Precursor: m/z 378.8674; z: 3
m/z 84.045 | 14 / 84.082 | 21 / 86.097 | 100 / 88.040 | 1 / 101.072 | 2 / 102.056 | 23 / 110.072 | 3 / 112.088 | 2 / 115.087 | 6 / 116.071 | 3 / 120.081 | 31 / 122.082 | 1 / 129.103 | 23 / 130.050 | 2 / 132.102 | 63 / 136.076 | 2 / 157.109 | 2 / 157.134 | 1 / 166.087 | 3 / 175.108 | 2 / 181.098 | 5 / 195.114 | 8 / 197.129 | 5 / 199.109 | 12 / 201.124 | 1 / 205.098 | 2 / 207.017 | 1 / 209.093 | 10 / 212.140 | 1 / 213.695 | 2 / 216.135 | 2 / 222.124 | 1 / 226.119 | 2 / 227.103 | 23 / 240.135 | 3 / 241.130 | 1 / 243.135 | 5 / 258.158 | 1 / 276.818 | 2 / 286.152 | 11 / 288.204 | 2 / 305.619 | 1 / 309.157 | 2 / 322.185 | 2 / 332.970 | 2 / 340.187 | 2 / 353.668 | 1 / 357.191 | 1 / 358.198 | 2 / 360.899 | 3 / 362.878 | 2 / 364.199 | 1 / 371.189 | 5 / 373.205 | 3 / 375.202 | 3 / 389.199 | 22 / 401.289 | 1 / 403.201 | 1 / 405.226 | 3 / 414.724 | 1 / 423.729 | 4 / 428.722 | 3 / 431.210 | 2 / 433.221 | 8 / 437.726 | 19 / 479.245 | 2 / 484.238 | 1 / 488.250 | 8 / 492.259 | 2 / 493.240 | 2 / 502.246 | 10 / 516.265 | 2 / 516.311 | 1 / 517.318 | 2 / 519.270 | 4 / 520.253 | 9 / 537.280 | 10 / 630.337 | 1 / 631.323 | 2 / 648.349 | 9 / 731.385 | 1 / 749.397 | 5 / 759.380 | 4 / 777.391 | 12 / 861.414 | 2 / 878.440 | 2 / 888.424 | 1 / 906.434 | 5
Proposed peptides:
* REFSKEPEL 0.99
Mods: none
Monoisotopic mass: 1133.5717 Da
Matched intensity: 73%
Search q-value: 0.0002
Protein match: Inner centromere protein (INCENP, Q9NQS7)
Protein positions: 47-55
Protein's organism: Homo sapiens
Interpreted peaks: 84.045 immonium E-H2O; 84.082 immonium K-NH3; 86.097 immonium L/I; 102.056 immonium E; 112.088 immonium R-NH3; 120.081 immonium F; 132.102 y1; 199.109 int(EP-CO); 209.093 int(EP-H2O); 216.135 int(SK); 227.103 int(EP); 243.135 y2-H2O; 258.158 a2; 286.152 b2; 340.187 y3-H2O; 358.198 y3; 389.199 b6++; 405.226 a3; 428.722 b7-H2O++; 433.221 b3; 437.726 b7++; 484.238 int(KEPE); 492.259 a4; 493.240 b8-H2O++; 502.246 b8++; 520.253 b4; 630.337 b5-H2O; 631.323 b5-NH3; 648.349 b5; 749.397 a6; 759.380 b6-H2O; 777.391 b6

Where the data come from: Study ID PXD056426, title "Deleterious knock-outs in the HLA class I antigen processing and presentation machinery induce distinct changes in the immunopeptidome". The material is from Homo sapiens. Recorded for this sample: strain: HAP1; material: cultured cells; extract: HLA class I immunopeptides (W6/32 immunoprecipitation). Digestion: none; peptides measured without protease treatment. Acquisition details: instrument Q Exactive HF, fragmentation HCD.